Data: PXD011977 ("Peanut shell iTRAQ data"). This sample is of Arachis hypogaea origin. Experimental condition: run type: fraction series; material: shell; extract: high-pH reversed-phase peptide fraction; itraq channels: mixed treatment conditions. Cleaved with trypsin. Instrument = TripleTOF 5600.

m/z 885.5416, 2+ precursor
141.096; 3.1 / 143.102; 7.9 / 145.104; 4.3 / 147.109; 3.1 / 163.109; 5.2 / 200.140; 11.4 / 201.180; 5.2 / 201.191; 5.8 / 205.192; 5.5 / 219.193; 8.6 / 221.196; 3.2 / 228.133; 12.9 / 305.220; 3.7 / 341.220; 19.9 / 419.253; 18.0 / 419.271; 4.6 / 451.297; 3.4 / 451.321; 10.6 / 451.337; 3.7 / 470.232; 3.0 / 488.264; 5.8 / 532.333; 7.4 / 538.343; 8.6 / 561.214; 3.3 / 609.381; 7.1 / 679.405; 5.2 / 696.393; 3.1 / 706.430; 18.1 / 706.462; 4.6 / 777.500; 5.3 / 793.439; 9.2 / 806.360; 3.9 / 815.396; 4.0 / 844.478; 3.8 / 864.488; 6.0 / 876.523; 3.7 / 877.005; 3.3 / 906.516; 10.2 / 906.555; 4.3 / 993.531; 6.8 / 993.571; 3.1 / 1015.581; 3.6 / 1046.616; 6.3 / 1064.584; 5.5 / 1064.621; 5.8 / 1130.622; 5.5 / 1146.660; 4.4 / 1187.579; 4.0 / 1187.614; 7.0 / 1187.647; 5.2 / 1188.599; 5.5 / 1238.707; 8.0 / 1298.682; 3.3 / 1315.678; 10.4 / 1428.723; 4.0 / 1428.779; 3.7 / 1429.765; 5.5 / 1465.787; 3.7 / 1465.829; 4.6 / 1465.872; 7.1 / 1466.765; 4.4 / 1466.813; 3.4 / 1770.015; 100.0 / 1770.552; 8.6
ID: (itraq8)-NIFNLSAPGTK(itraq8) (confidence 99%)
Modified residues: an iTRAQ 8-plex tag on the N-terminus and an iTRAQ 8-plex tag on K11 | Theoretical neutral mass: 1769.0297 Da | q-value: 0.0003 | Precursor neutral mass: 1769.069 Da | Stretches of unproven order: G9-T10
Peaks accounted for:
419.253,b1
451.321,y1
532.333,b2
609.381,y3
679.405,b3
706.430,y4
793.439,b4
864.488,y6
876.523,precursor-18^2
877.005,precursor-17^2
906.516,b5
993.571,b6
1064.621,b7
1238.707,y9